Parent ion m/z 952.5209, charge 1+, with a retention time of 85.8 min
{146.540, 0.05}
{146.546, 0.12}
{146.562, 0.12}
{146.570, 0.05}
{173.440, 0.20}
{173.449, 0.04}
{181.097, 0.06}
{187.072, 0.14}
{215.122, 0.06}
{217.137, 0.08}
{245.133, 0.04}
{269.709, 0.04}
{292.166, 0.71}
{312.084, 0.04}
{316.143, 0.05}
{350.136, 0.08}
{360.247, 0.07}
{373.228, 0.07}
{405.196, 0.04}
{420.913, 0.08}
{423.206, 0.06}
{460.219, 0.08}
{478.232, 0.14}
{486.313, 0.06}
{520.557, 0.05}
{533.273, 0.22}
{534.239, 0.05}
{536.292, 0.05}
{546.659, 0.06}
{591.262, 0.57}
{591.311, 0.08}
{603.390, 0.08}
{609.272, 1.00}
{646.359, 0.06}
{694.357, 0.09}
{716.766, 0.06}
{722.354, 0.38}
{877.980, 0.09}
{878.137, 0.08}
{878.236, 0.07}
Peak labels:
y5: 603.390
b2: 187.072
b3: 350.136
b4: 478.232
b5: 609.272
b6: 722.354
b4-H2O: 460.219
b5-H2O: 591.262
a6: 694.357
internal MI-CO: 217.137
internal MI: 245.133
internal YK: 292.166
internal KMI: 373.228
internal YKM: 423.206
internal KMIL: 486.313
internal YKMI: 536.292
Possible sequences: {"GEYKMILV": "near certain"}
Chemical formula: C44H73N9O12S
Error: +3.9 ppm
Share of listed intensity explained: 66%
Bonds covered: 5 of 7
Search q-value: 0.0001
Source protein: Peptidyl-tRNA hydrolase 2, mitochondrial (PTRH2, Q9Y3E5)
Taxon: Homo sapiens

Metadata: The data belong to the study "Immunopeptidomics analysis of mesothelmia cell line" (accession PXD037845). Taxonomy: Homo sapiens. Take into account that no protease digestion was applied to these peptides. Measurements were performed with Orbitrap Fusion as the instrument.